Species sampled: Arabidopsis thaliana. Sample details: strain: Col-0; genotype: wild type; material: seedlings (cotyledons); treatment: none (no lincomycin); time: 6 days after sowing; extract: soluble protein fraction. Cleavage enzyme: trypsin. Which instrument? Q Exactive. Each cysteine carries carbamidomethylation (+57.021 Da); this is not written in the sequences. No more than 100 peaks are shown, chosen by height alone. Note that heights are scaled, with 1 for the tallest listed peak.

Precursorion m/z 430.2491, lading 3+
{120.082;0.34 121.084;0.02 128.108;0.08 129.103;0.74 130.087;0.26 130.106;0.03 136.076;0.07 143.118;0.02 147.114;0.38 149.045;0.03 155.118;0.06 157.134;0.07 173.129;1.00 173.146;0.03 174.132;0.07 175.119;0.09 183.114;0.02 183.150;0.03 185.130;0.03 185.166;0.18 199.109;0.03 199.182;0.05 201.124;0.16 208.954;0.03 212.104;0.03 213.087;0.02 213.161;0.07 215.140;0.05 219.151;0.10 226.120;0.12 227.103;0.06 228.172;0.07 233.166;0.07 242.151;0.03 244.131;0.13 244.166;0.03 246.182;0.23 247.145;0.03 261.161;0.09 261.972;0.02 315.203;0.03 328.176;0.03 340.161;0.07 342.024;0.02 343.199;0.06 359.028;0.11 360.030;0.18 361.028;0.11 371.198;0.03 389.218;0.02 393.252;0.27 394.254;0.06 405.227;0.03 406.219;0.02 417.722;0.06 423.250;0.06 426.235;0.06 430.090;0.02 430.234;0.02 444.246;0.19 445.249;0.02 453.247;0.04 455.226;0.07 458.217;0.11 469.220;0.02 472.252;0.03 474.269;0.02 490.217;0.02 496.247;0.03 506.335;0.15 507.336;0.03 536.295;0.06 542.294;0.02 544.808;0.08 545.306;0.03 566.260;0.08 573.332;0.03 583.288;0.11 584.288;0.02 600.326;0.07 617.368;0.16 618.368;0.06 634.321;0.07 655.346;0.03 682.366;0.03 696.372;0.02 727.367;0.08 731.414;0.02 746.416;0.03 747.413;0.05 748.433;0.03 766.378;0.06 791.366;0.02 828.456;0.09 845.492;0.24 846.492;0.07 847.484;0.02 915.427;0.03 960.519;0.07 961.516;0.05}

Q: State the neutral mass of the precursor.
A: In daltons, 1287.725, from (m/z − 1.00728) × 3.

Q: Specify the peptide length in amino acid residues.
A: The peptide is 11 residues long.

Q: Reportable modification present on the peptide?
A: None.

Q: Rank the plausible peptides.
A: TVKDPNQLFVK (99%)

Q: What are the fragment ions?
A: a2 (173.129), y1-H2O (129.103), y1 (147.114), immonium F (120.082), y3 (393.252), y1-NH3 (130.087), y7 (845.492), y2 (246.182), b4 (444.246), b2 (201.124), y5-NH3 (617.368), y4 (506.335), internal KD (244.131), internal FV-CO (219.151), y7-NH3 (828.456), internal LF (261.161), y9²⁺ (544.808), internal PNQ (340.161), internal LF-CO (233.166), a2+i (174.132), y7+i (846.492), y8 (960.519), y2-H2O (228.172), internal KDPN (455.226), y5-NH3+i (618.368), y9-NH3²⁺ (536.295), b4-H2O (426.235), y3+i (394.254), internal VKD (343.199), y7²⁺ (423.250), b7-NH3 (766.378), y8+i (961.516), internal PNQL (453.247), y1-H2O+i (130.106), y9²⁺+i (545.306), y6 (748.433), internal PN (212.104), y8-NH3²⁺ (472.252), b6 (655.346), b6²⁺ (328.176), internal FV (247.145), internal QL (242.151), y4+i (507.336), b4+i (445.249), y6-NH3 (731.414), internal QLF (389.218), b2-H2O (183.114), internal DP (213.087), immonium F+i (121.084)

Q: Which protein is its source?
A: DEAD-box ATP-dependent RNA helicase 38 (RH38, Q93ZG7), residues 294 to 304; the same sequence is also encoded elsewhere (other genes: 3).

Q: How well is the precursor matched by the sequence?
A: That is an error of +5.3 ppm, since the calculated m/z is 430.2468.